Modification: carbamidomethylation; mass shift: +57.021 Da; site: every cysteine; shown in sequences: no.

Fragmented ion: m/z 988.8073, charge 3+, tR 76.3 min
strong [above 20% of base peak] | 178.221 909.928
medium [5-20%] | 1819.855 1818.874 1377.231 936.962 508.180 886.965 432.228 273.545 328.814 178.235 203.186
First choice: VSGSATGTVSDLAPGQSGMDDMK[+114.0429]LLEQR
Match confidence: weak
Also possible: n/a
Precursor neutral mass: 2963.400 Da
Ion assignments:
  909.928 y15 2+
  1818.874 y15
  432.228 y3

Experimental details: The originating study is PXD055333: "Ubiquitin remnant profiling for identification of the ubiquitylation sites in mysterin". Sample organism: Homo sapiens. Recorded for this sample: strain: HEK293T; material: cells; genotype: mysterin ATPase mutant (K2426A/K2775A) overexpression; extract: K-ε-GG ubiquitin remnant peptide enrichment. The proteins were cleaved with trypsin. Note that the data were acquired on Orbitrap Fusion Lumos with HCD fragmentation.